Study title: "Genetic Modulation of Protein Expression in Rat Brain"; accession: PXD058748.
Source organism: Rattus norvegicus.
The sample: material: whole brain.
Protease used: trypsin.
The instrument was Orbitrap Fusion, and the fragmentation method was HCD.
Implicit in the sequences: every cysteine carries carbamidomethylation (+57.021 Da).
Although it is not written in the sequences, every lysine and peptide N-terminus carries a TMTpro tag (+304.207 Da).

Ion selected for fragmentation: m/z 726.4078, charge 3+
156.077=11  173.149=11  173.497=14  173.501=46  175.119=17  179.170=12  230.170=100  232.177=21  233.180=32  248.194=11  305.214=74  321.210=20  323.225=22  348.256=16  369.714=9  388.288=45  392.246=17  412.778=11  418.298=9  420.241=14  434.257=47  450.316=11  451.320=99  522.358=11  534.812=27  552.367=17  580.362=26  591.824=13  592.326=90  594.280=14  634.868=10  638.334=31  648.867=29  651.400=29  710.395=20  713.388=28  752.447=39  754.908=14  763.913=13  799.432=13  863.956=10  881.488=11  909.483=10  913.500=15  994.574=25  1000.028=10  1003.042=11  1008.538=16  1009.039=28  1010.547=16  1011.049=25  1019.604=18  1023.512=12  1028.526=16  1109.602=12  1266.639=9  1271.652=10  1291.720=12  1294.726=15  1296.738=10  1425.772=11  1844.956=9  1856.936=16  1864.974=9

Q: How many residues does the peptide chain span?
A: The peptide is 11 residues long.

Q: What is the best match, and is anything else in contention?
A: SKEDDLETAEK
How sure: 99%

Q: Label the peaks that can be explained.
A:
451.32 y1
580.36 y2
651.40 y3
752.45 y4
881.49 y5
994.57 y6
1109.60 y7
392.25 b1
412.78 b2^2+
534.81 b4^2+
592.33 b5^2+
1296.74 b6
648.87 b6^2+
1425.77 b7
713.39 b7^2+
763.91 b8^2+
799.43 b9^2+
863.96 b10^2+
754.91 b8-H2O^2+
305.21 cleaved tag

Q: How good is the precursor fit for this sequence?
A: Expected m/z 726.4088; deviation -1.3 ppm.

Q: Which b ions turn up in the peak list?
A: b1, b2, b4, b5, b6, b7, b8, b9 and b10.

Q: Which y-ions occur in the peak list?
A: y1, y2, y3, y4, y5, y6 and y7.

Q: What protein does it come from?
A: A-kinase anchor protein 12 (Akap12, Q5QD51), residues 304 to 314.